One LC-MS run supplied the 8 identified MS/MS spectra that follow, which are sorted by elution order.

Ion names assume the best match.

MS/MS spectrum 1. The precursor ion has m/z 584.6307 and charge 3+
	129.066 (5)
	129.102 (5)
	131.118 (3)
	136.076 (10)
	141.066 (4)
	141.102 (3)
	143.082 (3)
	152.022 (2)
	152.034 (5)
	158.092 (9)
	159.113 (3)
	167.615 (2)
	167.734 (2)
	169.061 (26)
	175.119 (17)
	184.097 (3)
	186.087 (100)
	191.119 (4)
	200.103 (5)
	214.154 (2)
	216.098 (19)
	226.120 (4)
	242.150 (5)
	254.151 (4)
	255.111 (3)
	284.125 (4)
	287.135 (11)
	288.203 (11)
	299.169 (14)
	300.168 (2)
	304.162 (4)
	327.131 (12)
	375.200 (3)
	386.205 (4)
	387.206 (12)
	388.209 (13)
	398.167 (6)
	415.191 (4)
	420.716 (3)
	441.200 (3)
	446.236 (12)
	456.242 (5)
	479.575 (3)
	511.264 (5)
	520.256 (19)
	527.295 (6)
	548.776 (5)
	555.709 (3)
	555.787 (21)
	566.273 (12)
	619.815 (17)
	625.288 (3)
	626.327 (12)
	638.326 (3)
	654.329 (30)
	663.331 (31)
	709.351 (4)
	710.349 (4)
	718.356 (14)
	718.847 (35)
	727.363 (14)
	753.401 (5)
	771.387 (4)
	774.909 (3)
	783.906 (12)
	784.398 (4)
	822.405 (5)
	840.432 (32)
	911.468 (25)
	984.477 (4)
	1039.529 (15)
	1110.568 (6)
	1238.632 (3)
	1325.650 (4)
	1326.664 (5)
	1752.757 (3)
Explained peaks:
y1 +R: 175.119
y2 +E: 304.162
y3 +A: 375.200
y4 +A: 446.236
y6 +AH: 654.329
y7 +V: 753.401
y8 +S: 840.432
y8^2+: 420.716
y9 +A: 911.468
y9^2+: 456.242
y10 +Q: 1039.529
y11 +A: 1110.568
y11^2+: 555.787
y13 +GA: 1238.632
y13^2+: 619.815
y14 +S: 1325.650
y14^2+: 663.331
y15^2+ +Q: 727.363
y16^2+ +I: 783.906
b2 +GQ: 186.087
b3 +I: 299.169
y2-NH3: 287.135
y5-NH3: 566.273
y10-H2O^2+: 511.264
y15-H2O^2+: 718.356
y15-NH3^2+: 718.847
y16-H2O^2+: 774.909
b2-NH3: 169.061
b7-NH3: 625.288
a2: 158.092
int GA: 129.066
int AA: 143.082
int AQ: 200.103
int QI-CO: 214.154
int QS: 216.098
int QI: 242.150
int IQSG: 386.205
y14 isotope: 1326.664
Peptide matches:
1) GQIQSGAAQASVAHAAER	99%
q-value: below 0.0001; From protein: Glutathione S-transferase, C-terminal domain (Pden_1834, A1B337); Residues: 127-144

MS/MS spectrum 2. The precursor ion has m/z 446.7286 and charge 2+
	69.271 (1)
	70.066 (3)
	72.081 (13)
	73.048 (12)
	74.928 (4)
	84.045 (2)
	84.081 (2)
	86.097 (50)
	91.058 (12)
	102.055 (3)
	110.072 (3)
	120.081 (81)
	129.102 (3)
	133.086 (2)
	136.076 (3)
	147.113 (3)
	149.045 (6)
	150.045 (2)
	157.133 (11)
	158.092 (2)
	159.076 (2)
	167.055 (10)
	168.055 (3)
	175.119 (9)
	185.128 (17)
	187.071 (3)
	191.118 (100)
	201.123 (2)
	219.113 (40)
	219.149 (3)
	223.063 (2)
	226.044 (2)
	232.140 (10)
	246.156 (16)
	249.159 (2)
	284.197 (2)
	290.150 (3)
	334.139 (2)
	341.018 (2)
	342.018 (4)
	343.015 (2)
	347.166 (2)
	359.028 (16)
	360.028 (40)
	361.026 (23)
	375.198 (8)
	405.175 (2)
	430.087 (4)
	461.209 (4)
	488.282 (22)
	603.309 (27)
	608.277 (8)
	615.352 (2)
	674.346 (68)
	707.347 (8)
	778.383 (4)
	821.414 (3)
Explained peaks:
y1 +R: 175.119
y2 +A: 246.156
y3 +E: 375.198
y4 +I: 488.282
y5 +D: 603.309
y6 +A: 674.346
y7 +F: 821.414
b2 +AF: 219.113
b3 +A: 290.150
b4 +D: 405.175
y1-NH3: 158.092
a2: 191.118
int AD-CO: 159.076
int AD: 187.071
int FAD: 334.139
imm E-H2O: 84.045
imm L/I: 86.097
imm E: 102.055
imm F: 120.081
Peptide matches:
1) AFADIEAR	99%
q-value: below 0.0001; From protein: Enoyl-[acyl-carrier-protein] reductase [NADH] (Pden_1651, A1B2K4); Residues: 75-82

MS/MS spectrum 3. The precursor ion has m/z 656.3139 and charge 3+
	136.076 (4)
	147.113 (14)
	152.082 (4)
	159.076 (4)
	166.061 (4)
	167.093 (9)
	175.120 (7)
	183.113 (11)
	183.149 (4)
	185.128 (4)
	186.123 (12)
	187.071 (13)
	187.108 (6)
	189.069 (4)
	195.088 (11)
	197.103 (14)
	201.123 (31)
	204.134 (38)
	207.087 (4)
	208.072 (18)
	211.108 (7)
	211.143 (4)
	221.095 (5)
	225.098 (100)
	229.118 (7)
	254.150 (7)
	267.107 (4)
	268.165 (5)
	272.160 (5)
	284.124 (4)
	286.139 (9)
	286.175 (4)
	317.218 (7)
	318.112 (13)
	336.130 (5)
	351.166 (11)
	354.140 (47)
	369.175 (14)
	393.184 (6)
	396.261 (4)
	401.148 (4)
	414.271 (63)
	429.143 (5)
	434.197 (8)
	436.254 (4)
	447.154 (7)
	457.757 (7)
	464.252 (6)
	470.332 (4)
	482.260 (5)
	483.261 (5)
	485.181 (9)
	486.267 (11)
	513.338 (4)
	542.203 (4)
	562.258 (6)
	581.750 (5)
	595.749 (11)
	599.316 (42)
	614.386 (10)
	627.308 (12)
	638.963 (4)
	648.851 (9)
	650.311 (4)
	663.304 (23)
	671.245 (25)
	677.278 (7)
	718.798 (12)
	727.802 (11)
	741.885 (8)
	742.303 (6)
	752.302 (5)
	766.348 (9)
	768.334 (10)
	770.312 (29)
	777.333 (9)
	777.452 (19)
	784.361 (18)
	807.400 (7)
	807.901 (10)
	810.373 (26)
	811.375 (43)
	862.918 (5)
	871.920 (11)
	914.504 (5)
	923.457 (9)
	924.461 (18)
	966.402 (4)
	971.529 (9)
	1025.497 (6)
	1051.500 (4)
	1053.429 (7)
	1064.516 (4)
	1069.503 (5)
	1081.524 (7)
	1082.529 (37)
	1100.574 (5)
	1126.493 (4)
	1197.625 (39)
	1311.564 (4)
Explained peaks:
y1 +K: 147.113
y2 +G: 204.134
y3 +L: 317.218
y4 +P: 414.271
y5 +V: 513.338
y6 +T: 614.386
y7 +Y: 777.452
y8 +H: 914.504
y8^2+: 457.757
y9 +G: 971.529
y9^2+: 486.267
y10 +E: 1100.574
y11 +P: 1197.625
y11^2+: 599.316
y12^2+ +V: 648.851
y14^2+ +GE: 741.885
y15^2+ +M: 807.400
y16^2+ +E: 871.920
y17^3+ +H: 627.308
b2 +SH: 225.098
b3 +E: 354.140
b4 +M: 485.181
b5 +G: 542.203
b6 +E: 671.245
b6^2+: 336.130
b7 +V: 770.312
b10 +PEG: 1053.429
b11^2+ +H: 595.749
b12^2+ +Y: 677.278
b13^2+ +T: 727.802
b14^2+ +V: 777.333
y2-H2O: 186.123
y2-NH3: 187.108
y4-H2O: 396.261
y16-H2O^2+: 862.918
b2-H2O: 207.087
b7-H2O: 752.302
b13-H2O^2+: 718.798
b14-H2O^2+: 768.334
a2: 197.103
precursor-H2O^3+: 650.311
int GE-CO: 159.076
int GH-CO: 167.093
int TV-H2O: 183.113
int PL-CO: 183.149
int GE: 187.071
int MG: 189.069
int GH: 195.088
int TV: 201.123
int EV-H2O: 211.108
int PL: 211.143
int EV: 229.118
int HE: 267.107
int PLG: 268.165
int PEG: 284.124
int GEV: 286.139
int EMG: 318.112
int EMGE: 447.154
imm Y: 136.076
y15^2+ isotope: 807.901
Peptide matches:
1) SHEMGEVPEGHYTVPLGK	99%
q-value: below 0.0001; From protein: 3-methyl-2-oxobutanoate dehydrogenase (2-methylpropanoyl-transferring) (Pden_4758, A1BBC5); Residues: 194-211

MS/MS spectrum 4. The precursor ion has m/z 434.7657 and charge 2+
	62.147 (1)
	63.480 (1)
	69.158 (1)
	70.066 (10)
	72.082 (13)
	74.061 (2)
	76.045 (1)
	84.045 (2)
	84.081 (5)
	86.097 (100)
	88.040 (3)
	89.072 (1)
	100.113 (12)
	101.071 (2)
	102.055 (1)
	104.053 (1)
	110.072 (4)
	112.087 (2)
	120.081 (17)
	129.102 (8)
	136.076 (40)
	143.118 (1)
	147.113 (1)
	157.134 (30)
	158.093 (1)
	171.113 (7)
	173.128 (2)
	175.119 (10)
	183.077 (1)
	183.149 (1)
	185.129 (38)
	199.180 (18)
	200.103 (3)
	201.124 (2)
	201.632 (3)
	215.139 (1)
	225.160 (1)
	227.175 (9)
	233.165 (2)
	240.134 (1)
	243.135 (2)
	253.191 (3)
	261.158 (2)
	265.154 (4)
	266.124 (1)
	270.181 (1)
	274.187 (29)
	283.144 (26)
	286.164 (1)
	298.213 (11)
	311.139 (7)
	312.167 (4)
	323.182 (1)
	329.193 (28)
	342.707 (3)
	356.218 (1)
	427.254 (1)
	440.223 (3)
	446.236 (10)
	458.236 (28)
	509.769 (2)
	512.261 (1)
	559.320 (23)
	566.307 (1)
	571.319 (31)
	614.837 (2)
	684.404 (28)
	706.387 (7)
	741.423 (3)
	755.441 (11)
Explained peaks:
y1 +R: 175.119
y3 +PG: 329.193
y4 +E: 458.236
y5 +I: 571.319
y5^2+: 286.164
y6 +L: 684.404
y6^2+: 342.707
y7 +A: 755.441
b2 +LA: 185.129
b3 +L: 298.213
y1-NH3: 158.093
y3-NH3: 312.167
y4-H2O: 440.223
a2: 157.134
int LI-CO: 199.180
int IE-CO: 215.139
int LI: 227.175
int IE: 243.135
int LIE: 356.218
int ALIE: 427.254
imm P: 70.066
imm E-H2O: 84.045
imm L/I: 86.097
imm E: 102.055
imm R-NH3: 112.087
Peptide matches:
1) LALIEPGR	99%
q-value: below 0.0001; From protein: Medium/long-chain acyl-CoA thioesterase YigI (Pden_0692, A1AZW0); Residues: 25-32

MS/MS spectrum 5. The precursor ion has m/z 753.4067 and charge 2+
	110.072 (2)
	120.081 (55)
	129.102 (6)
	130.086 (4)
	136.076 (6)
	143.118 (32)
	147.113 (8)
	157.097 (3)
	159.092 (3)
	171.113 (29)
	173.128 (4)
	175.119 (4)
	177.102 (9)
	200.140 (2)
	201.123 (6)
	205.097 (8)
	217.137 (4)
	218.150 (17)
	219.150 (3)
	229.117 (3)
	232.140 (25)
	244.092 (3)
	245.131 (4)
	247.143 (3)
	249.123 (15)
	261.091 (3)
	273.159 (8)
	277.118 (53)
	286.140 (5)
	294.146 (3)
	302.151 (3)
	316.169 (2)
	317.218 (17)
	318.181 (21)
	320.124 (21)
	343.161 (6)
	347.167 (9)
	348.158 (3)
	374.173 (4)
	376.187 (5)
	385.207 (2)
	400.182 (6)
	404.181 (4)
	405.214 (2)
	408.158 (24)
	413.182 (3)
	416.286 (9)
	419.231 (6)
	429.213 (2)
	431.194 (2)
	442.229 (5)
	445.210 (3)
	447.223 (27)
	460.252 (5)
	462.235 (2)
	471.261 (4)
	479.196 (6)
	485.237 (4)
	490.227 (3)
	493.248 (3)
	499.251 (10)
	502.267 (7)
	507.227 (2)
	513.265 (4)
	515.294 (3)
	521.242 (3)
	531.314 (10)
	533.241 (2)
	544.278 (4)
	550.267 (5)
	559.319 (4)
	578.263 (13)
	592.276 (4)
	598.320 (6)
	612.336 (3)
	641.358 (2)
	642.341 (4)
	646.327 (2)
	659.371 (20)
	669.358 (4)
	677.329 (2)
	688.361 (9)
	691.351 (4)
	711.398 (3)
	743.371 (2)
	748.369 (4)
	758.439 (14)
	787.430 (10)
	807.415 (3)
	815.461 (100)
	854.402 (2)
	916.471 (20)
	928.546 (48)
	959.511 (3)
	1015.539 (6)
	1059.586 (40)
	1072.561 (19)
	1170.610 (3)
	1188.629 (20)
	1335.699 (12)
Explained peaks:
y1 +K: 147.113
y2 +A: 218.150
y3 +V: 317.218
y4 +V: 416.286
y5 +D: 531.314
y6 +Q: 659.371
y7 +V: 758.439
y8 +G: 815.461
y9 +L: 928.546
y10 +M: 1059.586
y11 +E: 1188.629
y12 +F: 1335.699
b2 +AV: 171.113
b3 +F: 318.181
b4 +E: 447.223
b5 +M: 578.263
b6 +L: 691.351
b7 +G: 748.369
y1-H2O: 129.102
y1-NH3: 130.086
y2-H2O: 200.140
y2-NH3: 201.123
y6-H2O: 641.358
y6-NH3: 642.341
y11-H2O: 1170.610
b4-H2O: 429.213
a2: 143.118
a4: 419.231
a5: 550.267
int GV: 157.097
int ML-CO: 217.137
int VF-CO: 219.150
int QD: 244.092
int ML: 245.131
int VF: 247.143
int FE-CO: 249.123
int EM: 261.091
int FE: 277.118
int MLG: 302.151
int VQD: 343.161
int EML: 374.173
int VFE: 376.187
int DVVA: 385.207
int GVQD: 400.182
int FEM: 408.158
int EMLG: 431.194
int VQDV: 442.229
int VFEM: 507.227
int FEML: 521.242
imm F: 120.081
Peptide matches:
1) AVFEMLGVQDVVAK	99%
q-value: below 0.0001; From protein: Small ribosomal subunit protein uS5 (rpsE, A1B044); Residues: 123-136

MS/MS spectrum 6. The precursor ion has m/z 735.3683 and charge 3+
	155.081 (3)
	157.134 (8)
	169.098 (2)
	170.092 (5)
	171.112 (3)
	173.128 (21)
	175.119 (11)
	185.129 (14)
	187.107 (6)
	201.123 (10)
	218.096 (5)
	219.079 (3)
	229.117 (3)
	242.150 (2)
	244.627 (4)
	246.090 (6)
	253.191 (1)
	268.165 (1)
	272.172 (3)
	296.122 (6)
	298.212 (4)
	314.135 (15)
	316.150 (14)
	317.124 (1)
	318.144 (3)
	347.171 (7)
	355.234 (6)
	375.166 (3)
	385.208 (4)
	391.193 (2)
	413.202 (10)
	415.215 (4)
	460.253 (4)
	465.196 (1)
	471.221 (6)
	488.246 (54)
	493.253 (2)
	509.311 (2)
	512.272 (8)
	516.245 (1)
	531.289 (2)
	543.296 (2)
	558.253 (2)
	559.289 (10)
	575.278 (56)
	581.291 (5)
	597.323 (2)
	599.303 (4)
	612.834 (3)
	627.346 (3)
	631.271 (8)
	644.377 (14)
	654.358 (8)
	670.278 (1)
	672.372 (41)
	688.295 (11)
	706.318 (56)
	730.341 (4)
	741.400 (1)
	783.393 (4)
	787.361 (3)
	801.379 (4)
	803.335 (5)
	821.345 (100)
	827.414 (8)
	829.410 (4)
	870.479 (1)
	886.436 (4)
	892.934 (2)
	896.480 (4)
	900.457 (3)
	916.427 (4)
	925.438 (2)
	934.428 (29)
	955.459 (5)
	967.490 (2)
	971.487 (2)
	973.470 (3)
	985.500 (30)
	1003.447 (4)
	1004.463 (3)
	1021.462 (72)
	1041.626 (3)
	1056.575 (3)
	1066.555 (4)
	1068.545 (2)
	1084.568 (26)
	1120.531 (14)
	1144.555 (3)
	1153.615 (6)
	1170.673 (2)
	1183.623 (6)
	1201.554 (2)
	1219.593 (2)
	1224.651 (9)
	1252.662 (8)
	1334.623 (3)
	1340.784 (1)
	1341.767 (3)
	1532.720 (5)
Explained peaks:
y1 +R: 175.119
y3 +SE: 391.193
y4 +P: 488.246
y4^2+: 244.627
y5 +S: 575.278
y6 +M: 706.318
y7 +D: 821.345
y8 +L: 934.428
y9 +S: 1021.462
y10 +V: 1120.531
y11 +V: 1219.593
y12 +D: 1334.623
y14 +PT: 1532.720
y17^2+ +PGY: 925.438
b2 +LA: 185.129
b3 +I: 298.212
b4 +G: 355.234
b6 +PG: 509.311
b7 +Y: 672.372
b9 +PT: 870.479
b10 +D: 985.500
b11 +V: 1084.568
y4-NH3: 471.221
y5-NH3: 558.253
y7-H2O: 803.335
y8-H2O: 916.427
y9-H2O: 1003.447
b7-H2O: 654.358
b10-H2O: 967.490
b11-H2O: 1066.555
b13-H2O: 1252.662
a2: 157.134
a7: 644.377
a11: 1056.575
int GP: 155.081
int VS-H2O: 169.098
int IG: 171.112
int SL-CO: 173.128
int VS: 187.107
int SL: 201.123
int MS: 219.079
int LD: 229.117
int AIG: 242.150
int IGP: 268.165
int PTD-H2O: 296.122
int PTD: 314.135
int TDV: 316.150
int PGY: 318.144
int GPGY: 375.166
int PTDV: 413.202
int TDVV: 415.215
int PTDVV: 512.272
int PGYPT: 516.245
int PTDVVS: 599.303
int PGYPTD: 631.271
Peptide matches:
1) LAIGPGYPTDVVSLDMSPSER	99%
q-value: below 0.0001; From protein: Fructose-1,6-bisphosphatase (Pden_1876, A1B377); Residues: 130-150

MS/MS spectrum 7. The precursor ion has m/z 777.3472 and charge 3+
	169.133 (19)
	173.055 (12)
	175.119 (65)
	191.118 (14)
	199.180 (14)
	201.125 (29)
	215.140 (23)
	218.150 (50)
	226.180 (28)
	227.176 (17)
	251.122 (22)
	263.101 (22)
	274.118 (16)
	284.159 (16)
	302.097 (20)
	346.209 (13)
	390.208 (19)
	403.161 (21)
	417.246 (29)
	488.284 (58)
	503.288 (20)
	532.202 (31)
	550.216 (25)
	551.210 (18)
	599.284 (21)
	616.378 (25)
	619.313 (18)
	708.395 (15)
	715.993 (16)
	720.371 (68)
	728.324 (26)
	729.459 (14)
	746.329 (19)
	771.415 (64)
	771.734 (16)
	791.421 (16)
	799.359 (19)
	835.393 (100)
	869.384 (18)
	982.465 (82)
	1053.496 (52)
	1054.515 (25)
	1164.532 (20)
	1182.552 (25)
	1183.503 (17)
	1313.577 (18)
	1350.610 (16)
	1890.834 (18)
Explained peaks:
y2 +AK: 218.150
y3 +Q: 346.209
y4 +A: 417.246
y5 +A: 488.284
y6 +M: 619.313
y7 +T: 720.371
y8 +D: 835.393
y9 +F: 982.465
y10 +A: 1053.496
y11 +E: 1182.552
b2 +DG: 173.055
b3 +E: 302.097
b5 +FT: 550.216
b7 +PV: 746.329
y2-NH3: 201.125
y11-H2O: 1164.532
b5-H2O: 532.202
b7-H2O: 728.324
int FD: 263.101
int SW: 274.118
int PVS: 284.159
int SWE: 403.161
int PVSWE: 599.284
Peptide matches:
1) DGEFTPVSWEEAFDTMAAQAK	99%
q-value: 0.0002; From protein: Periplasmic nitrate reductase (napA, A1BB88); Residues: 114-134

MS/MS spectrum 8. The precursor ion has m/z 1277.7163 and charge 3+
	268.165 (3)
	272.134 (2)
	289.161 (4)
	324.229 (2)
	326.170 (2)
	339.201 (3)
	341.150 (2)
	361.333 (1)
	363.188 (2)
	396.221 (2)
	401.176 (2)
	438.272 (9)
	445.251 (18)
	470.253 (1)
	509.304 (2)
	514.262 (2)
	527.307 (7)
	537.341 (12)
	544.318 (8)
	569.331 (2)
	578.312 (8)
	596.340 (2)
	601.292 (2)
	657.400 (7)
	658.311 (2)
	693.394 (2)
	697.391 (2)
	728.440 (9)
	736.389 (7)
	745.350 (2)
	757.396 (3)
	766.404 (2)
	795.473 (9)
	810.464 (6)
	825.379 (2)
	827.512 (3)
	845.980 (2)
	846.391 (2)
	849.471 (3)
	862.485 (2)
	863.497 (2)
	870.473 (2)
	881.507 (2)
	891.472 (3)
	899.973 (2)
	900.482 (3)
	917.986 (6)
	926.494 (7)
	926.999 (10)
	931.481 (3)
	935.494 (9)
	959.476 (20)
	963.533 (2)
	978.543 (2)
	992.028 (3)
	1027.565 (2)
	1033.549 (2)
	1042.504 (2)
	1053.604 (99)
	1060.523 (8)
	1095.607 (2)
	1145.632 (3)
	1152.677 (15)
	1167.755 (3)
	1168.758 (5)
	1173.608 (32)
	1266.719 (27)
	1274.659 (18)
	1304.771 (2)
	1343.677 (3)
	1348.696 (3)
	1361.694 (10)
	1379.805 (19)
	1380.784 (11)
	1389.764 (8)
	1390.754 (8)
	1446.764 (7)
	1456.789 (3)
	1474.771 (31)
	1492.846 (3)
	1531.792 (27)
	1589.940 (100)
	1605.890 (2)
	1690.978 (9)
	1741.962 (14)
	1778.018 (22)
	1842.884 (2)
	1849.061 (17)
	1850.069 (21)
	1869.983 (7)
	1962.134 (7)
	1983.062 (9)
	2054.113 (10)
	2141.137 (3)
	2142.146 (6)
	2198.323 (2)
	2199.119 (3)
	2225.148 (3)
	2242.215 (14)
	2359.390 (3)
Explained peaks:
y2 +NR: 289.161
y4 +GV: 445.251
y5 +V: 544.318
y6 +I: 657.400
y7 +A: 728.440
y8 +V: 827.512
y10 +PE: 1053.604
y10^2+: 527.307
y11 +V: 1152.677
y12 +N: 1266.719
y13 +L: 1379.805
y15 +PI: 1589.940
y15^2+: 795.473
y16 +T: 1690.978
y16^2+: 845.980
y17 +S: 1778.018
y18 +A: 1849.061
y19 +I: 1962.134
b2 +RD: 272.134
b3 +E: 401.176
b4 +L: 514.262
b5 +S: 601.292
b6 +G: 658.311
b7 +S: 745.350
b8 +T: 846.391
b9 +I: 959.476
b10 +T: 1060.523
b11 +I: 1173.608
b12 +T: 1274.659
b13 +S: 1361.694
b14 +L: 1474.771
b15 +G: 1531.792
b15^2+: 766.404
b18^2+ +PLG: 899.973
b19 +A: 1869.983
b19^2+: 935.494
b20 +I: 1983.062
b20^2+: 992.028
b21 +A: 2054.113
b21^2+: 1027.565
b22 +S: 2141.137
b23 +T: 2242.215
b28^2+: 1389.764
b10-H2O: 1042.504
b11-H2O^2+: 578.312
b13-H2O: 1343.677
b15-H2O^2+: 757.396
b18-NH3^2+: 891.472
b19-H2O^2+: 926.494
b19-NH3^2+: 926.999
b23-NH3: 2225.148
a9: 931.481
int LGP: 268.165
int PIL: 324.229
int VPE: 326.170
int PLGA: 339.201
int PILN: 438.272
int PILNV: 537.341
b18^2+ isotope: 900.482
y18 isotope: 1850.069
b22 isotope: 2142.146
Peptide matches:
1) RDELSGSTITITSLGPLGAIASTPILNVPEVAIVGVNR	99%
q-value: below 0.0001; From protein: Dihydrolipoamide acetyltransferase component of pyruvate dehydrogenase complex (Pden_4759, A1BBC6); Residues: 337-374

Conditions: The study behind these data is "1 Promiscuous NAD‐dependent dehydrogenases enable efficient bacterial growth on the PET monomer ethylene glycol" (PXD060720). The sample was sourced from Paracoccus denitrificans SD1. Sample details: material: cells. The digest was prepared with trypsin. How were the spectra acquired? On Orbitrap Exploris 480, using HCD.